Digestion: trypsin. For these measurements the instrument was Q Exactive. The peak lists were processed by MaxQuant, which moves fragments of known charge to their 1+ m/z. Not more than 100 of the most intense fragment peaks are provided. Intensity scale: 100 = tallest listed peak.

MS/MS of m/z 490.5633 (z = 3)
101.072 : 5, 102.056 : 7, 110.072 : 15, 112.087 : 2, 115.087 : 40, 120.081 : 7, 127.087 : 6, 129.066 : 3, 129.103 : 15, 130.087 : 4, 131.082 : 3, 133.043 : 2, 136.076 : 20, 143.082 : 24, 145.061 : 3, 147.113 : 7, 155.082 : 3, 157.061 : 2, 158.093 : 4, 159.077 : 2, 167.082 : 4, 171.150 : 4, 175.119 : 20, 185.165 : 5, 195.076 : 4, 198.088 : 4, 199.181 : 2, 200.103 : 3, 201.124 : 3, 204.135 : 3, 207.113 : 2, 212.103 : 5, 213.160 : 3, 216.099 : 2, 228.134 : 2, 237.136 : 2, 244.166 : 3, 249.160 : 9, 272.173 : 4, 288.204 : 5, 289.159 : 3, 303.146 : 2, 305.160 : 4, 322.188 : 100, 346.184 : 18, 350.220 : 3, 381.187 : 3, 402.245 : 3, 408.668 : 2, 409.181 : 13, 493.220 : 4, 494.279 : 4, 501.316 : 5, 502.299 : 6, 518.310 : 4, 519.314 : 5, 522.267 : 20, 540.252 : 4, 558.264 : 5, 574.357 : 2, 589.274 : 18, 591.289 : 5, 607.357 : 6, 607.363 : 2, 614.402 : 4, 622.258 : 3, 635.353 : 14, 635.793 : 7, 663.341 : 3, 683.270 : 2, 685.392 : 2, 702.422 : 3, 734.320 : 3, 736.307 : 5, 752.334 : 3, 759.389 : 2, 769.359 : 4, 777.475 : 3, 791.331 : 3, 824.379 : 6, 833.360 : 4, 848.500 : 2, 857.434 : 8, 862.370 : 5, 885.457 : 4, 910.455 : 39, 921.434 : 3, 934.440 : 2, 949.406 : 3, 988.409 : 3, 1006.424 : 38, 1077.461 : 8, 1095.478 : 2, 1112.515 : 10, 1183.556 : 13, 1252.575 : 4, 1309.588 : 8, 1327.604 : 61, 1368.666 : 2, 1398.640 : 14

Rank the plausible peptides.
1. AAGSASDYRGPDFR [very strong, 99%]

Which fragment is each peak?
int. AG-28 at 101.072, immonium R-17 at 112.087, a2 at 115.087, immonium F at 120.081, int. GP-28 at 127.087, int. AG at 129.066, int. SA-28 at 131.082, immonium Y at 136.076, b2 at 143.082, int. GS at 145.061, int. GP at 155.082, y1-17 at 158.093, int. SA at 159.077, y1 at 175.119, int. AGS-18 at 198.088, b3 at 200.103, int. AGS at 216.099, y2-17 at 305.160, y2 at 322.188, y5 at 591.289, y11^2 at 635.793, b9-17 at 862.370, y7 at 910.455, y9-17 at 1095.478, y9 at 1112.515, y10 at 1183.556, y11-18 at 1252.575, y12-18 at 1309.588, y12 at 1327.604, y13 at 1398.640

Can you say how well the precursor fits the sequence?
The expected m/z is 490.5638, making the error -1.0 ppm.

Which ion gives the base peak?
It is y2 at m/z 322.188: the last 2 residues (FR), charge 1+.

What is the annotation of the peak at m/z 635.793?
The ion observed at m/z 635.793 is y11^2. It represents the last 11 residues (SASDYRGPDFR), charge 2+.

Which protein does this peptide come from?
Hydroxymethylglutaryl-CoA synthase (Tb08.11J15.640, Q57YL2), residues 193 to 206.